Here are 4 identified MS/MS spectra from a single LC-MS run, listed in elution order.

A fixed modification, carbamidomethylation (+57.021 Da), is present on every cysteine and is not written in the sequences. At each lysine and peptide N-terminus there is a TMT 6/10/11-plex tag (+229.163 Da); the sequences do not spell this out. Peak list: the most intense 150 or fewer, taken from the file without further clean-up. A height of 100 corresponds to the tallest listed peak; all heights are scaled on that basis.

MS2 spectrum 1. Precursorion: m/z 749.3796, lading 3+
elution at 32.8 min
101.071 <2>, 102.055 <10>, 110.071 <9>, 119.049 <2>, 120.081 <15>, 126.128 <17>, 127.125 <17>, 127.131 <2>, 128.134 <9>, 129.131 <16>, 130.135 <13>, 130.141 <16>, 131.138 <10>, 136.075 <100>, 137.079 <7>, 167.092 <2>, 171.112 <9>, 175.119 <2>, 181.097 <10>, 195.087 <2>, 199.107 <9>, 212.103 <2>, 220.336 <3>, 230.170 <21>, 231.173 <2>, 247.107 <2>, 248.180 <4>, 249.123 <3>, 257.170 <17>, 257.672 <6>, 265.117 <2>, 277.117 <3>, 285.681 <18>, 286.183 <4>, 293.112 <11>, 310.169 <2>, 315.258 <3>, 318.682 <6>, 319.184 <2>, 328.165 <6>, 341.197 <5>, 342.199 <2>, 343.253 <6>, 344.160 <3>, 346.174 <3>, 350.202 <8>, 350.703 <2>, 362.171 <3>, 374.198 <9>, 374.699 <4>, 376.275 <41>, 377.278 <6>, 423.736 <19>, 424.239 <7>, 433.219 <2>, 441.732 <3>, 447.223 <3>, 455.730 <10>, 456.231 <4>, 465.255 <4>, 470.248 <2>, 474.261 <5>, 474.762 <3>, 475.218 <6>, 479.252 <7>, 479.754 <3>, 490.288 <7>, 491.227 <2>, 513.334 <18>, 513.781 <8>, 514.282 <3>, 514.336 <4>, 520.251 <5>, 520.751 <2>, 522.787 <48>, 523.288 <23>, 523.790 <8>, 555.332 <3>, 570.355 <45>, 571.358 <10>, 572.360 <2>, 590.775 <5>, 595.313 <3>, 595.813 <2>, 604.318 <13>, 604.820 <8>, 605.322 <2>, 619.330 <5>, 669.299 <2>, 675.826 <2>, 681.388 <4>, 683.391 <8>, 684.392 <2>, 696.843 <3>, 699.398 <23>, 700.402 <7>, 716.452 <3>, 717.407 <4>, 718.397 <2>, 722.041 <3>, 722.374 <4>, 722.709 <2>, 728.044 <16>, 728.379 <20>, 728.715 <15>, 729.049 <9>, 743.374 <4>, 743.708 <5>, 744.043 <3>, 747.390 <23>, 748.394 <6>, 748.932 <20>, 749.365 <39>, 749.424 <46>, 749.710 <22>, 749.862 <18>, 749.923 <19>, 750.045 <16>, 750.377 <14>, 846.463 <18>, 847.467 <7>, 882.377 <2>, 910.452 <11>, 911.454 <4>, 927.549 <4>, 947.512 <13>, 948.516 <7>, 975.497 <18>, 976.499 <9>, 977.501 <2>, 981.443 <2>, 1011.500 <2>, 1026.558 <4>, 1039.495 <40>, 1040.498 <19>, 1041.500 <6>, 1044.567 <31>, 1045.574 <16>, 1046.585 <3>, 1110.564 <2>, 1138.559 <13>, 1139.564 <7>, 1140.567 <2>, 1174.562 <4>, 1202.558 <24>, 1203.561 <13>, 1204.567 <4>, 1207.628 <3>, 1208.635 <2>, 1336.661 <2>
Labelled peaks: 101.071 -> imm(Q), 102.055 -> imm(E), 110.071 -> imm(H), 120.081 -> imm(F), 126.128 -> reporter, 127.125 -> reporter, 127.131 -> reporter, 128.134 -> reporter, 129.131 -> reporter, 130.135 -> reporter, 130.141 -> reporter, 131.138 -> reporter, 136.075 -> imm(Y), 137.079 -> imm(Y) M+1, 167.092 -> int(GH-CO), 171.112 -> int(PT-CO), 181.097 -> int(PT-H2O), 195.087 -> int(GH), 199.107 -> int(PT), 230.170 -> cleaved tag, 231.173 -> cleaved tag M+1, 249.123 -> int(TF), 257.170 -> y2++, 257.672 -> y2++ M+1, 265.117 -> int(YE-CO), 277.117 -> int(FE), 285.681 -> y3++, 286.183 -> y3++ M+1, 293.112 -> int(YE), 315.258 -> a1, 328.165 -> int(PTF-H2O), 341.197 -> y4-H2O++, 343.253 -> b1, 344.160 -> int(YPT-H2O), 346.174 -> int(PTF), 350.202 -> y4++, 350.703 -> y4++ M+1, 362.171 -> int(YPT), 376.275 -> y1, 377.278 -> y1 M+1, 423.736 -> y5++, 424.239 -> y5++ M+1, 465.255 -> y6-H2O++, 474.261 -> y6++, 474.762 -> y6++ M+1, 475.218 -> int(PTFE), 490.288 -> b2, 513.334 -> y2, 513.781 -> y7-H2O++, 514.282 -> y7-H2O++ M+1, 514.336 -> y2 M+1, 522.787 -> y7++, 523.288 -> y7++ M+1, 523.790 -> y7++ M+2, 555.332 -> b3-CH4SO, 570.355 -> y3, 571.358 -> y3 M+1, 572.360 -> y3 M+2, 595.313 -> y8-H2O++, 595.813 -> y8-H2O++ M+1, 604.318 -> y8++, 604.820 -> y8++ M+1, 605.322 -> y8++ M+2, 619.330 -> b3, 669.299 -> int(PTFEGH), 681.388 -> y4-H2O, 683.391 -> b4-CH4SO, 684.392 -> b4-CH4SO M+1, 699.398 -> y4, 700.402 -> y4 M+1, 728.044 -> prec-CH4SO+++, 728.379 -> prec-CH4SO+++ M+1, 728.715 -> prec-CH4SO+++ M+2, 729.049 -> prec-CH4SO+++ M+3, 743.374 -> prec-H2O+++, 743.708 -> prec-H2O+++ M+1, 744.043 -> prec-H2O+++ M+2, 747.390 -> b4, 748.394 -> b4 M+1, 846.463 -> y5, 847.467 -> y5 M+1, 910.452 -> b5, 911.454 -> b5 M+1, 947.512 -> y6, 948.516 -> y6 M+1, 975.497 -> b6-CH4SO, 976.499 -> b6-CH4SO M+1, 977.501 -> b6-CH4SO M+2, 1011.500 -> a6, 1026.558 -> y7-H2O, 1039.495 -> b6, 1040.498 -> b6 M+1, 1041.500 -> b6 M+2, 1044.567 -> y7, 1045.574 -> y7 M+1, 1046.585 -> y7 M+2, 1138.559 -> b7-CH4SO, 1139.564 -> b7-CH4SO M+1, 1140.567 -> b7-CH4SO M+2, 1174.562 -> a7, 1202.558 -> b7, 1203.561 -> b7 M+1, 1204.567 -> b7 M+2, 1207.628 -> y8, 1208.635 -> y8 M+1, 1336.661 -> y9
Candidates, best first: {"LM[+15.9949]EQYEYPTFEGHK": "99%"}
Calculated monoisotopic mass: 2245.1131 Da
Mass error: +1.7 ppm
Explained intensity: 78%
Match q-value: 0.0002
Protein: Hemerythrin (DQK91_08710, A0A6P1ZJ82)
Residues: 65-78

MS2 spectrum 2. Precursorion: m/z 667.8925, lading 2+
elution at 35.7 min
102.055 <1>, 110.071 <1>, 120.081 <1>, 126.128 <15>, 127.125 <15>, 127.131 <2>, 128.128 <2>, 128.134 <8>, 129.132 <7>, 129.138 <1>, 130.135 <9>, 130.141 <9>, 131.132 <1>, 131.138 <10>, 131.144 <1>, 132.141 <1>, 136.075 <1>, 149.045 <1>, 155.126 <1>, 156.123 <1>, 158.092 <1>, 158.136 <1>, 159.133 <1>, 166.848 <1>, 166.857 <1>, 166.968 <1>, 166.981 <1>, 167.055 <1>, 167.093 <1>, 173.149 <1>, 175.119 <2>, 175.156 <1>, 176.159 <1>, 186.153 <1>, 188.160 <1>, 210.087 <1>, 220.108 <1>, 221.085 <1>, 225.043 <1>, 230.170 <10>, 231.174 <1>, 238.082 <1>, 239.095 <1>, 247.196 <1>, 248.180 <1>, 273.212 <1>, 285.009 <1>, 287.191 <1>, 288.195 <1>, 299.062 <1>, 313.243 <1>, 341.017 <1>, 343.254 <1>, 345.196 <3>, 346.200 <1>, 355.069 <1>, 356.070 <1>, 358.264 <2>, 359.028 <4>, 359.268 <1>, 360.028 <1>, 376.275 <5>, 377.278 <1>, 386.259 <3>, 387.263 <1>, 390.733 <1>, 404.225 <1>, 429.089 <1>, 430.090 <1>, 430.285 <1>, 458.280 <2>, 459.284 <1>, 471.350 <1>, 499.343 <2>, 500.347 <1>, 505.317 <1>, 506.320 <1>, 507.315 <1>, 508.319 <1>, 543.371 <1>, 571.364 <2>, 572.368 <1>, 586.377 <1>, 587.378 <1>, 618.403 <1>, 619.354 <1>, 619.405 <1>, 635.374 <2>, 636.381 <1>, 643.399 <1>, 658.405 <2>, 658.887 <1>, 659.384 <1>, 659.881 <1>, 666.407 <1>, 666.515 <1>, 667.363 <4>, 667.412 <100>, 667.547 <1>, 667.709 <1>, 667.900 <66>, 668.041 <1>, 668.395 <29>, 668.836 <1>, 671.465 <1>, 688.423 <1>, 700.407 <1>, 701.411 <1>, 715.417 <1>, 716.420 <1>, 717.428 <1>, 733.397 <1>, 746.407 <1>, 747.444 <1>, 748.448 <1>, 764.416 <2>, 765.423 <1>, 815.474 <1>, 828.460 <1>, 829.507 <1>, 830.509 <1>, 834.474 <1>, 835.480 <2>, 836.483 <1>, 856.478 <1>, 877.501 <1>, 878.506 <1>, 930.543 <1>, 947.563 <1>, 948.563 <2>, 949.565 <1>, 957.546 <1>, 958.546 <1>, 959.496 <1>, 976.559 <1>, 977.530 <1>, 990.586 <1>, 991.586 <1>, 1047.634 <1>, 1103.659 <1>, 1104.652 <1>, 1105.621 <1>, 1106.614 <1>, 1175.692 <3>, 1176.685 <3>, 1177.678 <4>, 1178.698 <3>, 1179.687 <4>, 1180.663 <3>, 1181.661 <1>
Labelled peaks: 102.055 -> imm(E), 126.128 -> reporter, 127.125 -> reporter, 127.131 -> reporter, 128.128 -> reporter, 128.134 -> reporter, 129.132 -> reporter, 129.138 -> reporter, 130.135 -> reporter, 130.141 -> reporter, 131.132 -> reporter, 131.138 -> reporter, 131.144 -> reporter, 132.141 -> reporter M+1, 230.170 -> cleaved tag, 231.174 -> cleaved tag M+1, 345.196 -> b1, 346.200 -> b1 M+1, 358.264 -> y1-H2O, 359.268 -> y1-H2O M+1, 376.275 -> y1, 377.278 -> y1 M+1, 430.285 -> a2, 458.280 -> b2, 459.284 -> b2 M+1, 507.315 -> y2, 508.319 -> y2 M+1, 543.371 -> a3, 571.364 -> b3, 572.368 -> b3 M+1, 635.374 -> y3, 636.381 -> y3 M+1, 658.887 -> prec-H2O++, 659.384 -> prec-H2O++ M+1, 659.881 -> prec-H2O++ M+2, 700.407 -> b4, 701.411 -> b4 M+1, 746.407 -> y4-H2O, 764.416 -> y4, 765.423 -> y4 M+1, 828.460 -> b5, 877.501 -> y5, 878.506 -> y5 M+1, 990.586 -> y6, 991.586 -> y6 M+1
Candidates, best first: {"DLIEQMK": "99%"}
Calculated monoisotopic mass: 1333.7681 Da
Mass error: +1.7 ppm
Explained intensity: 31%
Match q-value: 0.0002
Probably mixed in: GVISELEK (2+, m/z 666.91): 386.259 -> b2, 499.343 -> b3, 505.317 -> y2, 586.377 -> b4, 618.403 -> y3, 715.417 -> b5, 747.444 -> y4, 834.474 -> y5, 947.563 -> y6, 957.546 -> b7

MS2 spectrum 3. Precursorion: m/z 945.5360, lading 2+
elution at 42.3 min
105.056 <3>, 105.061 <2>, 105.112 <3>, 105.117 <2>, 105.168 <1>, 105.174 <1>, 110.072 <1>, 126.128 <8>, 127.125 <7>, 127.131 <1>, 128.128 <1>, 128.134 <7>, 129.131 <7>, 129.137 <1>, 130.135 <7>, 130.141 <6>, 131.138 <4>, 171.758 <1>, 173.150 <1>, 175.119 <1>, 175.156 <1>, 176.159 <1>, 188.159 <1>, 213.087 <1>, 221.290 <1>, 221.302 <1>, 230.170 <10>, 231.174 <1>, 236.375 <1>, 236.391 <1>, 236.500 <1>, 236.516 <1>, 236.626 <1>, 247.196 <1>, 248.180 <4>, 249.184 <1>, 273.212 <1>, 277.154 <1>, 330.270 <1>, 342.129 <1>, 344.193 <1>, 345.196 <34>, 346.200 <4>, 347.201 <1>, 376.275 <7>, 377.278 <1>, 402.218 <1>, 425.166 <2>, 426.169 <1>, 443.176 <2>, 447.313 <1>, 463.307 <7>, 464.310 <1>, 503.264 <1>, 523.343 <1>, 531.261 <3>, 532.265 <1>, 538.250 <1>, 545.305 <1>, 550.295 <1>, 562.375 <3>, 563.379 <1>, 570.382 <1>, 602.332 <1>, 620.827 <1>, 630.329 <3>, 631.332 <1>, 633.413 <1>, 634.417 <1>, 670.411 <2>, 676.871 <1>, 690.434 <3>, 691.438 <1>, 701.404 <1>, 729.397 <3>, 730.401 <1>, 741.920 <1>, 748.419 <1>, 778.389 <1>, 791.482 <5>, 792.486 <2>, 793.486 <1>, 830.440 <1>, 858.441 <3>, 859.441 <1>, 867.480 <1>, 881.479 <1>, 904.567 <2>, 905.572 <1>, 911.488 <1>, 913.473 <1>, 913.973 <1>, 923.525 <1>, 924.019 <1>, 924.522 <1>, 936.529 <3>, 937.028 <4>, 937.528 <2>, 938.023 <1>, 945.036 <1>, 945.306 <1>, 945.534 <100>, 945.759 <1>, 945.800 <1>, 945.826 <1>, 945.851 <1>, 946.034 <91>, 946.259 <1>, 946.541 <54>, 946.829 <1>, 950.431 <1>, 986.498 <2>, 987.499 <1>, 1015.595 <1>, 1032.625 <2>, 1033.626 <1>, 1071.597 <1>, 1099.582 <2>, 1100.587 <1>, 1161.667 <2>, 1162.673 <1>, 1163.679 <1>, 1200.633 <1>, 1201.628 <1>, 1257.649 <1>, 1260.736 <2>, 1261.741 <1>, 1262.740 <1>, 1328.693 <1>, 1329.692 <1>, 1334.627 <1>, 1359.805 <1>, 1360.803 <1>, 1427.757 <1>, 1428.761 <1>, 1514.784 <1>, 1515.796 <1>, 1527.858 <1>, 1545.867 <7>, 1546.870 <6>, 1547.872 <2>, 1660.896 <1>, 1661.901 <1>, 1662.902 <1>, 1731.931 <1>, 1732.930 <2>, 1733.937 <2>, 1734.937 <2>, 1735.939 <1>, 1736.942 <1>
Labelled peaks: 126.128 -> reporter, 127.125 -> reporter, 127.131 -> reporter, 128.128 -> reporter, 128.134 -> reporter, 129.131 -> reporter, 129.137 -> reporter, 130.135 -> reporter, 130.141 -> reporter, 131.138 -> reporter, 230.170 -> cleaved tag, 231.174 -> cleaved tag M+1, 345.196 -> b1, 346.200 -> b1 M+1, 347.201 -> b1 M+2, 376.275 -> y1, 377.278 -> y1 M+1, 402.218 -> b2, 463.307 -> y2, 464.310 -> y2 M+1, 503.264 -> a3, 531.261 -> b3, 532.265 -> b3 M+1, 562.375 -> y3, 563.379 -> y3 M+1, 602.332 -> a4, 630.329 -> b4, 631.332 -> b4 M+1, 633.413 -> y4, 634.417 -> y4 M+1, 690.434 -> y5, 691.438 -> y5 M+1, 701.404 -> a5, 729.397 -> b5, 730.401 -> b5 M+1, 791.482 -> y6, 792.486 -> y6 M+1, 793.486 -> y6 M+2, 830.440 -> a6, 858.441 -> b6, 859.441 -> b6 M+1, 904.567 -> y7, 905.572 -> y7 M+1, 936.529 -> prec-H2O++, 937.028 -> prec-H2O++ M+1, 937.528 -> prec-H2O++ M+2, 938.023 -> prec-H2O++ M+3, 945.534 -> prec++, 986.498 -> b7, 987.499 -> b7 M+1, 1015.595 -> y8-NH3, 1032.625 -> y8, 1033.626 -> y8 M+1, 1099.582 -> b8, 1100.587 -> b8 M+1, 1161.667 -> y9, 1162.673 -> y9 M+1, 1163.679 -> y9 M+2, 1200.633 -> b9, 1201.628 -> b9 M+1, 1257.649 -> b10, 1260.736 -> y10, 1261.741 -> y10 M+1, 1262.740 -> y10 M+2, 1328.693 -> b11, 1329.692 -> b11 M+1, 1359.805 -> y11, 1360.803 -> y11 M+1, 1427.757 -> b12, 1428.761 -> b12 M+1, 1514.784 -> b13, 1515.796 -> b13 M+1, 1527.858 -> y13-H2O, 1545.867 -> y13, 1546.870 -> y13 M+1, 1547.872 -> y13 M+2
Candidates, best first: {"DGEVVEQITGAVSK": "99%"}
Calculated monoisotopic mass: 1889.0512 Da
Mass error: +3.3 ppm
Explained intensity: 60%
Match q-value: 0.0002
Protein: Thioredoxin (trxA, A0A6P1ZII2)
Residues: 81-94

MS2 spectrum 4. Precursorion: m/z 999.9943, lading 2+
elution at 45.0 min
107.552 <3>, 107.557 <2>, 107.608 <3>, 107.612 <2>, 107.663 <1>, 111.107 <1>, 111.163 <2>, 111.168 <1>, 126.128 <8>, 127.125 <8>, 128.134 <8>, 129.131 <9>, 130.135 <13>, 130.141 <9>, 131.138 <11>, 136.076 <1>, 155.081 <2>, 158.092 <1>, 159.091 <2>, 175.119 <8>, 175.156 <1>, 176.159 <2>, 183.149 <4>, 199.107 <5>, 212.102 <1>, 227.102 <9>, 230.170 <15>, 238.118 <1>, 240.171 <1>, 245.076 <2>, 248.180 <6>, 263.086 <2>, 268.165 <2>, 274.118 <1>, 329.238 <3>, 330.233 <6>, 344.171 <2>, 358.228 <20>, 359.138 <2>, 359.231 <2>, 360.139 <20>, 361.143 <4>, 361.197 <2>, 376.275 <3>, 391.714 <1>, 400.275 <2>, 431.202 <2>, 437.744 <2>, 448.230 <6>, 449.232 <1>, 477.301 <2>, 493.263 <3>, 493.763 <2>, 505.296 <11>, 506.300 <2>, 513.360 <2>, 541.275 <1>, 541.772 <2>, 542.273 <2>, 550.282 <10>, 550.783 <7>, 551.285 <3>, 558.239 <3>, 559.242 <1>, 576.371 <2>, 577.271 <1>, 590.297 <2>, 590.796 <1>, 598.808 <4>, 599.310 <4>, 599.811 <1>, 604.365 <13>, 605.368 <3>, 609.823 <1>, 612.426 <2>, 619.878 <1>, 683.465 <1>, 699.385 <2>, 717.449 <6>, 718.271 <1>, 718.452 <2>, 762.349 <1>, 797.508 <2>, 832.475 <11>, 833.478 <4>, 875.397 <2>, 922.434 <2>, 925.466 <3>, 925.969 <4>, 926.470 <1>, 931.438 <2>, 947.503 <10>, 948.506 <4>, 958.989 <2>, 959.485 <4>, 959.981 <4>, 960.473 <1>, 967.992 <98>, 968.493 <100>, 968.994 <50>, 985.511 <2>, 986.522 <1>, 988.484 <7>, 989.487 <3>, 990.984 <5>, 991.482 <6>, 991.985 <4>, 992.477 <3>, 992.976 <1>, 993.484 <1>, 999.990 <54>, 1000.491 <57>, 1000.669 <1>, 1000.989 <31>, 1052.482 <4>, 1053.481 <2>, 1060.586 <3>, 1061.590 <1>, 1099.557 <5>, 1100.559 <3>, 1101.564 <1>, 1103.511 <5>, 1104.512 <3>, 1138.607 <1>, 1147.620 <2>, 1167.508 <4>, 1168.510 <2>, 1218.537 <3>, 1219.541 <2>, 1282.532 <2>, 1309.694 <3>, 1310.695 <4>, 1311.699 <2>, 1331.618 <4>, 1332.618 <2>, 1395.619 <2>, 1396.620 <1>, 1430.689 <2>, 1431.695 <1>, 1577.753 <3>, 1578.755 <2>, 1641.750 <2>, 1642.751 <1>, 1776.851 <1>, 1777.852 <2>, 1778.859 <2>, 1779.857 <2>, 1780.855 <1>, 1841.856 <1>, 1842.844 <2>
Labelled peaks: 126.128 -> reporter, 127.125 -> reporter, 128.134 -> reporter, 129.131 -> reporter, 130.135 -> reporter, 130.141 -> reporter, 131.138 -> reporter, 158.092 -> y1-NH3, 159.091 -> imm(W), 175.119 -> y1, 230.170 -> cleaved tag, 330.233 -> a1, 344.171 -> y2-NH3, 358.228 -> b1, 359.231 -> b1 M+1, 361.197 -> y2, 431.202 -> y3-NH3, 448.230 -> y3, 449.232 -> y3 M+1, 477.301 -> a2, 505.296 -> b2, 506.300 -> b2 M+1, 576.371 -> a3, 577.271 -> y4, 604.365 -> b3, 605.368 -> b3 M+1, 717.449 -> b4, 718.452 -> b4 M+1, 832.475 -> b5, 833.478 -> b5 M+1, 875.397 -> y7-CH4SO, 947.503 -> b6, 948.506 -> b6 M+1, 967.992 -> prec-CH4SO++, 968.493 -> prec-CH4SO++ M+1, 968.994 -> prec-CH4SO++ M+2, 988.484 -> y8-CH4SO, 989.487 -> y8-CH4SO M+1, 990.984 -> prec-H2O++, 991.482 -> prec-H2O++ M+1, 991.985 -> prec-H2O++ M+2, 999.990 -> prec++, 1000.491 -> prec++ M+1, 1000.989 -> prec++ M+2, 1052.482 -> y8, 1053.481 -> y8 M+1, 1060.586 -> b7, 1061.590 -> b7 M+1, 1103.511 -> y9-CH4SO, 1104.512 -> y9-CH4SO M+1, 1147.620 -> b8, 1167.508 -> y9, 1168.510 -> y9 M+1, 1218.537 -> y10-CH4SO, 1219.541 -> y10-CH4SO M+1, 1282.532 -> y10, 1331.618 -> y11-CH4SO, 1332.618 -> y11-CH4SO M+1, 1395.619 -> y11, 1396.620 -> y11 M+1, 1430.689 -> y12-CH4SO, 1431.695 -> y12-CH4SO M+1, 1577.753 -> y13-CH4SO, 1578.755 -> y13-CH4SO M+1, 1641.750 -> y13, 1642.751 -> y13 M+1
Candidates, best first: {"QFVIDDLSM[+15.9949]QESWR": "99%"}
Calculated monoisotopic mass: 1997.9720 Da
Mass error: +1.0 ppm
Explained intensity: 76%
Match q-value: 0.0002

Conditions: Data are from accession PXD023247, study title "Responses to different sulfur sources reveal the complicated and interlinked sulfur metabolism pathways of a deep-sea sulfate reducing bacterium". The biological material was derived from Oceanidesulfovibrio marinus. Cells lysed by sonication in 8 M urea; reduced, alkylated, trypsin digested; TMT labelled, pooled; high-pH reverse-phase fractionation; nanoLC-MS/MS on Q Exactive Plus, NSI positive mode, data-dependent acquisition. Conditions of this sample: run type: fraction series; strain: CS1; material: cells. Protease: trypsin. Data were collected with HCD fragmentation on Q Exactive Plus.